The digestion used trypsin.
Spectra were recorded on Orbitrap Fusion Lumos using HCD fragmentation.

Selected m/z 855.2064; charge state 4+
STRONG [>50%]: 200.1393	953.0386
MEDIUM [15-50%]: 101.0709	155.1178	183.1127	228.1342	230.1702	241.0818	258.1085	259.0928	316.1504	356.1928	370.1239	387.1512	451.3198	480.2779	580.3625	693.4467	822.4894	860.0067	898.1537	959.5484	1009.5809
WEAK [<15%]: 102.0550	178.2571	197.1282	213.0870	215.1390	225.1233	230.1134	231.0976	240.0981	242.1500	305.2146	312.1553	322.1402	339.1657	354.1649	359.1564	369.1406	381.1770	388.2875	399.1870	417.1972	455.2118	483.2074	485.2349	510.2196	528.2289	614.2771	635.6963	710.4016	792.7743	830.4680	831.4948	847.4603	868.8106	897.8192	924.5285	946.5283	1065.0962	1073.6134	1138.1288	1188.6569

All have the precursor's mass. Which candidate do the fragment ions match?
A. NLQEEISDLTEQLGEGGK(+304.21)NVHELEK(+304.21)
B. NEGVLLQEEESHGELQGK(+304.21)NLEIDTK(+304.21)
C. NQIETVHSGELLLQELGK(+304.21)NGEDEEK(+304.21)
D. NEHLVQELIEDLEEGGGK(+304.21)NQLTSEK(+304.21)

(A)

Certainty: 99%
Fragment annotation: 451.3198 is y1+, 580.3625 is y2+, 693.4467 is y3+, 822.4894 is y4+, 959.5484 is y5+, 480.2779 is y5++, 831.4948 is y9++, 860.0067 is y10++, 924.5285 is y11++, 953.0386 is y12++, 635.6963 is y12+++, 1009.5809 is y13++, 1073.6134 is y14++, 1138.1288 is y15++, 1188.6569 is y16++, 792.7743 is y16+++, 830.4680 is y17+++, 868.8106 is y18+++, 897.8192 is y19+++, 228.1342 is b2+, 356.1928 is b3+, 485.2349 is b4+, 614.2771 is b5+, 1065.0962 is y14-NH3++, 339.1657 is b3-NH3+, 200.1393 is a2+, 197.1282 is int. LT-H2O, 213.0870 is int. TE-H2O, 215.1390 is int. LT, 230.1134 is int. QE-CO, 231.0976 is int. TE, 240.0981 is int. QE-H2O, 241.0818 is int. EE-H2O, 242.1500 is int. LQ, 258.1085 is int. QE, 259.0928 is int. EE, 316.1504 is int. ISD, 359.1564 is int. TEQ, 369.1406 is int. QEE-H2O, 387.1512 is int. QEE, 417.1972 is int. SDLT, 101.0709 is imm Q, 102.0550 is imm E, 305.2146 is intact tag, 898.1537 is y19+++ isotope